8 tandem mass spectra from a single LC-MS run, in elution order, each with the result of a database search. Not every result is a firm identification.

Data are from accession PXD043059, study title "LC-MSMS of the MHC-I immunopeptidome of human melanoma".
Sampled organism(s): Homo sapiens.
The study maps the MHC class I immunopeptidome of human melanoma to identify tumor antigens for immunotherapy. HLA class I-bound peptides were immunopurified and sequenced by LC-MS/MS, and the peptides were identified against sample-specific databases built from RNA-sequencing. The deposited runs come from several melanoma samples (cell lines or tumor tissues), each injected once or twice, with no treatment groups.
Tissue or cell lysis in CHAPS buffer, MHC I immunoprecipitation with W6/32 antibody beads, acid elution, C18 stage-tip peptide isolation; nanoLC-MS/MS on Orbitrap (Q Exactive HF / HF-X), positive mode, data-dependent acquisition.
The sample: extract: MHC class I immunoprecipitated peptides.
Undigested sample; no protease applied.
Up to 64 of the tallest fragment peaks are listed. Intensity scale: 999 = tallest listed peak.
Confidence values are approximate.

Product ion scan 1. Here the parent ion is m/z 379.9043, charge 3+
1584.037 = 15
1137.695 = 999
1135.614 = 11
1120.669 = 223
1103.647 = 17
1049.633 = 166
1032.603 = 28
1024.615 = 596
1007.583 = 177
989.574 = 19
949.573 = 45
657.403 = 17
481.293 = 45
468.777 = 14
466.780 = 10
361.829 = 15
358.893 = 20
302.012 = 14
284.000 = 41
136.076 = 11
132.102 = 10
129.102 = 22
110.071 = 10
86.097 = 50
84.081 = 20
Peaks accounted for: no ion series assigned
Candidate: not identified

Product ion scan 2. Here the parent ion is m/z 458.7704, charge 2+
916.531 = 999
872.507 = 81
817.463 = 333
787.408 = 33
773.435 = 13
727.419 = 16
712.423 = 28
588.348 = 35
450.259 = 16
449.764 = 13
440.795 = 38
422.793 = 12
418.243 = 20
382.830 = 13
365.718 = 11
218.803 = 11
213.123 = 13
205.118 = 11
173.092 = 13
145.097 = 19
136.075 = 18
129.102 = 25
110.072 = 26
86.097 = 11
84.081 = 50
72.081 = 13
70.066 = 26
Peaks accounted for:
- y2 +SV, 205.118
- y4 +GR, 418.243
- y6 +AV, 588.348
- b2 +TA, 173.092
- b7, 712.423
- y7-NH3, 727.419
- a2, 145.097
- parent-H2O²⁺, 449.764
- parent-NH3²⁺, 450.259
- parent, 916.531
- Imm-V, 72.081
Candidate: TARAVGRSV (90%)
Precursor error: +1.3 ppm; Cleavages seen: 4 of 8; Order taken from the database: T1-A2, A4-V5, G6-R7, S8-V9

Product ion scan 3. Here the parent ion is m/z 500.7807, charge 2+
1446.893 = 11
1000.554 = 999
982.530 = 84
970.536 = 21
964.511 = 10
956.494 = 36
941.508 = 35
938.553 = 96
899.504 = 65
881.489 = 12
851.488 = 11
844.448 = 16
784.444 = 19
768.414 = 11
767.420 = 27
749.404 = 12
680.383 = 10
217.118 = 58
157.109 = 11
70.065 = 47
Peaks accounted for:
- y2 +PT, 217.118
- y8, 844.448
- b7, 784.444
- b8 +P, 881.489
- b6-NH3, 680.383
- b7-NH3, 767.420
- parent, 1000.554
- Imm-P, 70.065
Candidate: RPRSLSSPT (90%)
Precursor error: +0.7 ppm; Cleavages seen: 3 of 8; Order taken from the database: P2-S7

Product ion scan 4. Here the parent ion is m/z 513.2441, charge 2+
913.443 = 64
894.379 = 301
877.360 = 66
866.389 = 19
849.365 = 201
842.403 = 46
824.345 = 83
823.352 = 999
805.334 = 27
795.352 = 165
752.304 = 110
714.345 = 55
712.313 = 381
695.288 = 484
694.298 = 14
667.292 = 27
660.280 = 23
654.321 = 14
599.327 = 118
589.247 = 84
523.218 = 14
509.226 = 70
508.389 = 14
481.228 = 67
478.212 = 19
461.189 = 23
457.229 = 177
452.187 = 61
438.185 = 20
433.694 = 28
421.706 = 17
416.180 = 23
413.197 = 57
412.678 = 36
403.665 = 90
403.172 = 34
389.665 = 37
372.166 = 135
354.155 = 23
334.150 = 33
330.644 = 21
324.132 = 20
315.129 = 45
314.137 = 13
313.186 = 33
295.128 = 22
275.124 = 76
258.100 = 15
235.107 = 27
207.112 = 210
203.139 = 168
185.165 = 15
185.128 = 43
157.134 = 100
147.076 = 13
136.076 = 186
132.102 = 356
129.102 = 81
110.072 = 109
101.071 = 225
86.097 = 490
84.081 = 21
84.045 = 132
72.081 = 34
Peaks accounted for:
- y1 +L, 132.102
- y2 +A, 203.139
- y6, 654.321
- b2 +AY, 235.107
- b3 +H, 372.166
- b4 +H, 509.226
- b6 +GE, 695.288
- b7 +Q, 823.352
- b8 +A, 894.379
- y2-H2O, 185.128
- y3-H2O, 313.186
- b3-H2O, 354.155
- b7-H2O, 805.334
- b7-H2O²⁺, 403.172
- b7-NH3²⁺, 403.665
- b8-NH3, 877.360
- a2, 207.112
- a4, 481.228
- a6, 667.292
- a7, 795.352
- a8, 866.389
- int HH, 275.124
- int GEQ, 315.129
- int HGE, 324.132
- int YHH, 438.185
- int HGEQ, 452.187
- int HHGE, 461.189
- Imm-E-H2O, 84.045
- Imm-L/I, 86.097
- Imm-Q, 101.071
- Imm-H, 110.072
- Imm-Y, 136.076
Candidate: AYHHGEQAL (99%)
Precursor error: +1.0 ppm; Cleavages seen: 6 of 8; Order taken from the database: A1-Y2, G5-E6

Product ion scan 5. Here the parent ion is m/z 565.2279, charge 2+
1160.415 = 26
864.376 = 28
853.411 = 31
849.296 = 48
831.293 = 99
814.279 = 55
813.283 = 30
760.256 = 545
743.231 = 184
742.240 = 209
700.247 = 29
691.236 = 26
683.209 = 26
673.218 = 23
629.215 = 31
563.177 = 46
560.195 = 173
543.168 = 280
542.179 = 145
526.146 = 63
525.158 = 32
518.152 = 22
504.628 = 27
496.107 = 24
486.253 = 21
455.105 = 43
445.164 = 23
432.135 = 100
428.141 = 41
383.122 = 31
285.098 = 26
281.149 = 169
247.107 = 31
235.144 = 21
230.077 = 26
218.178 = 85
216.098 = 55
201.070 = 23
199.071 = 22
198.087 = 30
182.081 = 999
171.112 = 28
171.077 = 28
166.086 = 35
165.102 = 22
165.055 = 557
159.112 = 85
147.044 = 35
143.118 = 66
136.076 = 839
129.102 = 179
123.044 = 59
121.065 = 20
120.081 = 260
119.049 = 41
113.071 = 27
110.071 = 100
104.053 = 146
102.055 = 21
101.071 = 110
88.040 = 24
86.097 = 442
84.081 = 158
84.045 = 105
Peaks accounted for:
- y1 +Y, 182.081
- y2 +V, 281.149
- b2 +QS, 216.098
- b4 +DN, 445.164
- b5 +D, 560.195
- b6 +M, 691.236
- b8 +SA, 849.296
- b2-H2O, 198.087
- b2-NH3, 199.071
- b4-NH3, 428.141
- b5-H2O, 542.179
- b5-NH3, 543.168
- b6-H2O, 673.218
- b7-H2O, 760.256
- b8-H2O, 831.293
- a1, 101.071
- int AV-CO, 143.118
- int AV, 171.112
- int DN, 230.077
- int SDND, 432.135
- Imm-Q-NH3, 84.045
- Imm-D, 88.040
- Imm-M, 104.053
- Imm-Y, 136.076
Candidate: QSDNDMSAVY (99%)
Precursor error: +1.7 ppm; Cleavages seen: 6 of 9; Order taken from the database: Q1-S2, D3-N4, S7-A8

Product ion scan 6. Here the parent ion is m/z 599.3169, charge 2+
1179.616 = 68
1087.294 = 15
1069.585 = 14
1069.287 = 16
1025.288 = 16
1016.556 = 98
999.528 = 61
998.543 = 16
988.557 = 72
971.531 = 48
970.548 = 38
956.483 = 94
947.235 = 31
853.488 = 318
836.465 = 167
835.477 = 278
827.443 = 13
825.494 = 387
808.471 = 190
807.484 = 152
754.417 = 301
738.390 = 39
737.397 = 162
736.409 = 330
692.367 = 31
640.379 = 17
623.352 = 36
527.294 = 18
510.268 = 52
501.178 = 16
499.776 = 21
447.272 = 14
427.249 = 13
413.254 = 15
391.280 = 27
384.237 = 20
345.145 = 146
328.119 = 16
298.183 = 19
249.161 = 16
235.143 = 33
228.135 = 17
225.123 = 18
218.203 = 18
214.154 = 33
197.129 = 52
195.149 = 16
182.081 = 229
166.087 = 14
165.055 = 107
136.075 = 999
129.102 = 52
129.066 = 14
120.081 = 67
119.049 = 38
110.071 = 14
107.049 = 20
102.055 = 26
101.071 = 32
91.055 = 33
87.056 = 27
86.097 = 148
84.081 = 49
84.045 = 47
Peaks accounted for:
- y1 +Y, 182.081
- y2 +Y, 345.145
- y6, 827.443
- y7 +E, 956.483
- b4, 527.294
- b5 +I, 640.379
- b6 +N, 754.417
- b7 +V, 853.488
- b7²⁺, 427.249
- b8 +Y, 1016.556
- b2-NH3, 225.123
- b4-NH3, 510.268
- b5-NH3, 623.352
- b6-H2O, 736.409
- b6-NH3, 737.397
- b7-H2O, 835.477
- b7-NH3, 836.465
- b8-H2O, 998.543
- b8-NH3, 999.528
- b8-H2O²⁺, 499.776
- a1, 101.071
- a2, 214.154
- a7, 825.494
- a8, 988.557
- int IN, 228.135
- int RIN, 384.237
- Imm-E-H2O, 84.045
- Imm-L/I, 86.097
- Imm-N, 87.056
- Imm-E, 102.055
- Imm-Y, 136.075
Candidate: QLERINVYY (99%)
Precursor error: +0.2 ppm; Cleavages seen: 7 of 8; Order taken from the database: Q1-L2

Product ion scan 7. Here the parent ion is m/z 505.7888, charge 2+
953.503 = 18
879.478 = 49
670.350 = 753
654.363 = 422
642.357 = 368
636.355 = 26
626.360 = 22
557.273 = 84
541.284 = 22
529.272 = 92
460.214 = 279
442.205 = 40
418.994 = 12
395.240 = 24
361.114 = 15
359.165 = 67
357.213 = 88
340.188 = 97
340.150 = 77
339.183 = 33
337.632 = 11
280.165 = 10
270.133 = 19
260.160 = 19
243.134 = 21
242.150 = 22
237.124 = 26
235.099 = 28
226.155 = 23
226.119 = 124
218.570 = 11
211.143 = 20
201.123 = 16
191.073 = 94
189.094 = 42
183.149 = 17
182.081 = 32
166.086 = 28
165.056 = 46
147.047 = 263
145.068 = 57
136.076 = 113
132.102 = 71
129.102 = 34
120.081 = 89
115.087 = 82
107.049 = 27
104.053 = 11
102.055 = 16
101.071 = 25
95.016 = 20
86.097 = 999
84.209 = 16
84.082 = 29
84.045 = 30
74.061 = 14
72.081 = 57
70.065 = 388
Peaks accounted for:
- y1 +L, 132.102
- y2 +Q, 260.160
- y3 +P, 357.213
- b2 +KP, 226.155
- b5 +MPS, 541.284
- b6 +L, 654.363
- b8 +PQ, 879.478
- y2-H2O, 242.150
- y2-NH3, 243.134
- y3-NH3, 340.188
- b3-H2O, 339.183
- b6-H2O, 636.355
- int LP-CO, 183.149
- int SL, 201.123
- int LP, 211.143
- int PQ, 226.119
- Imm-P, 70.065
- Imm-Q-NH3, 84.045
- Imm-K-NH3, 84.082
- Imm-L/I, 86.097
- Imm-Q, 101.071
- Imm-M, 104.053
Candidate: KPMPSLPQL (99%)
Precursor error: +0.0 ppm; Cleavages seen: 5 of 8; Order taken from the database: K1-P2, M3-S5

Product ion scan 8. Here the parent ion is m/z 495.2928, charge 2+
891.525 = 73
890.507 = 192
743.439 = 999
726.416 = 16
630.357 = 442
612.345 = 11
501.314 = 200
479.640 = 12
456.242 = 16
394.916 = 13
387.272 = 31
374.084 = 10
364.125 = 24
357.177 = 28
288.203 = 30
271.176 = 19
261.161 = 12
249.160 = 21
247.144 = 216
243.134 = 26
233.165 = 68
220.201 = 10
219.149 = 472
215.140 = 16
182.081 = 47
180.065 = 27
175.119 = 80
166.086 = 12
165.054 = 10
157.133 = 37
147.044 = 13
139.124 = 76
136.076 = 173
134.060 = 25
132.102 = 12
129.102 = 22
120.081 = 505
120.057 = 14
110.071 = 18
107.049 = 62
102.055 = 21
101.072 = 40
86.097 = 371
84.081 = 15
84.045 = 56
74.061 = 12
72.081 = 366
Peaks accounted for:
- y1 +R, 175.119
- y2 +I, 288.203
- y3 +V, 387.272
- y4 +N, 501.314
- y5 +E, 630.357
- y6 +L, 743.439
- y7 +F, 890.507
- b2 +VF, 247.144
- y2-NH3, 271.176
- y5-H2O, 612.345
- y6-NH3, 726.416
- a2, 219.149
- int LE-CO, 215.140
- int FL-CO, 233.165
- int LE, 243.134
- int FL, 261.161
- int LEN, 357.177
- int LENV, 456.242
- Imm-V, 72.081
- Imm-E-H2O, 84.045
- Imm-L/I, 86.097
- Imm-E, 102.055
- Imm-F, 120.081
Candidate: VFLENVIR (99%)
Precursor error: +0.5 ppm; Cleavages seen: 7 of 7; Order taken from the database: none